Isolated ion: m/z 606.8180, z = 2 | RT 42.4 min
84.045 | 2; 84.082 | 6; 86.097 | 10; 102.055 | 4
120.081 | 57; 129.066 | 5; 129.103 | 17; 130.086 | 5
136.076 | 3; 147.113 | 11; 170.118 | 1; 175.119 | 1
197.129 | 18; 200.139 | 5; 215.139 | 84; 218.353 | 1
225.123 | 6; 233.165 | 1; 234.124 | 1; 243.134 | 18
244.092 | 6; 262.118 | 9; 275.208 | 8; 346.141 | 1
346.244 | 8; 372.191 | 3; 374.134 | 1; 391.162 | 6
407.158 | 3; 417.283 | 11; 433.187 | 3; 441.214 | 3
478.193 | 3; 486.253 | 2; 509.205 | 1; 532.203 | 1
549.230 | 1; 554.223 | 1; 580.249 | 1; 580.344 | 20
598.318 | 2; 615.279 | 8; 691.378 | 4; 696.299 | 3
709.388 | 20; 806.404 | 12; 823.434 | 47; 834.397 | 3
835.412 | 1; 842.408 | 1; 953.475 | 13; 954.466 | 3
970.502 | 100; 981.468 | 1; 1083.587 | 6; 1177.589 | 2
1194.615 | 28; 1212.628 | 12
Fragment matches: 147.113 y1+, 275.208 y2+, 346.244 y3+, 417.283 y4+, 580.344 y5+, 709.388 y6+, 823.434 y7+, 970.502 y8+, 1083.587 y9+, 243.134 b2+, 129.103 y1-H2O+, 130.086 y1-NH3+, 691.378 y6-H2O+, 806.404 y7-NH3+, 953.475 y8-NH3+, 225.123 b2-H2O+, 372.191 b3-H2O+, 615.279 b5-H2O+, 102.055 a1+, 215.139 a2+, 1212.628 p+, 200.139 int. AK, 234.124 int. FN-CO, 244.092 int. NE, 262.118 int. FN, 391.162 int. FNE, 407.158 int. NEY, 478.193 int. NEYA, 554.223 int. FNEY, 84.045 immonium E-H2O, 84.082 immonium K-NH3, 86.097 immonium L/I, 120.081 immonium F, 136.076 immonium Y
Candidate: EIFNEYAAKK, 0.99
Calculated monoisotopic mass: 1211.6186 Da
Share of listed intensity explained: 86%
Cleavages seen: 9 of 9
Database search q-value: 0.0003
Source protein: RNA-splicing ligase RtcB homolog (RTCB, Q9Y3I0)
Protein positions: 236-245
Taxon: Homo sapiens

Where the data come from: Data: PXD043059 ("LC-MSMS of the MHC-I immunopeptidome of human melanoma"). The sample material stems from Homo sapiens. Sample conditions: extract: MHC class I immunoprecipitated peptides. No digest: the peptides were measured without adding a protease. For these measurements the instrument was orbitrap.